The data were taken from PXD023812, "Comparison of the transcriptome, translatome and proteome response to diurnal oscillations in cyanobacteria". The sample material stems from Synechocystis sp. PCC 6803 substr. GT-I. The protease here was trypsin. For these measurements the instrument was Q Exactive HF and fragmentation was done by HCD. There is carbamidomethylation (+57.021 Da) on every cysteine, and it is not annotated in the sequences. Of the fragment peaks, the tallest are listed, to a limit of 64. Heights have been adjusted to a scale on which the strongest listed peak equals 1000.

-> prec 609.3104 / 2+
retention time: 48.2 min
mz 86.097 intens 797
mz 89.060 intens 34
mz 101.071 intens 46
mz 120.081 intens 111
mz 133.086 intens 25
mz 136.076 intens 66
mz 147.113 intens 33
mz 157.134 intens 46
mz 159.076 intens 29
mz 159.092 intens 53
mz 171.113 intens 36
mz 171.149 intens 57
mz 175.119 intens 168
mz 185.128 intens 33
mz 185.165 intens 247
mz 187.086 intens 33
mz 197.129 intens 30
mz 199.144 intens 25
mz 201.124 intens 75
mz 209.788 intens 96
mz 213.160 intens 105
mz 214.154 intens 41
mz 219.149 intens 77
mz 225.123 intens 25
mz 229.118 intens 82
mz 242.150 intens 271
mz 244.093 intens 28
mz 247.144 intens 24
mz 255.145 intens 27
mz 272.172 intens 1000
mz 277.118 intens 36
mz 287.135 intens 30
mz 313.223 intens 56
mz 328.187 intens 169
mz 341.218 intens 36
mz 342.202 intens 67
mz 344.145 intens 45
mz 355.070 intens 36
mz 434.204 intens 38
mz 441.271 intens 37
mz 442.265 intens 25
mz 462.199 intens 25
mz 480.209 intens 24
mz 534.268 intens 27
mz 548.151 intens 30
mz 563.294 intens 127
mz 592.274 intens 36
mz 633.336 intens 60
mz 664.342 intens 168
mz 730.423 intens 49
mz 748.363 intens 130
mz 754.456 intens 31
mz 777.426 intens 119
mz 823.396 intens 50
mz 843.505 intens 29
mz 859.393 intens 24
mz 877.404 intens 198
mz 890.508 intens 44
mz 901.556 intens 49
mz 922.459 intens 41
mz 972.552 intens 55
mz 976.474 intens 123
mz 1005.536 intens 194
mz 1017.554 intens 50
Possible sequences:
* AGIVEDVFDPR (prob. 99%)
Monoisotopic mass: 1216.6088 Da
Precursor mass error: -2.1 ppm
Cleavages seen: 7 of 10
Protein: 5'-nucleotidase SurE (surE, P74709)
Species: Synechocystis sp.
Precursor neutral mass: 1216.606 Da
Order not shown by the fragments: A1-I3, F8-D9
Peak identities:
175.119 → y1
272.172 → y2
534.268 → y4
633.336 → y5
748.363 → y6
877.404 → y7
976.474 → y8
242.150 → b3
341.218 → b4
255.145 → y2-NH3
859.393 → y7-H2O
101.071 → a2
214.154 → a3
313.223 → a4
171.113 → GI internal
185.165 → IV-CO internal
201.124 → VE-CO internal
213.160 → IV internal
219.149 → VF-CO internal
229.118 → VE internal
247.144 → VF internal
342.202 → IVE internal
344.145 → VED internal
86.097 → L/I immonium
120.081 → F immonium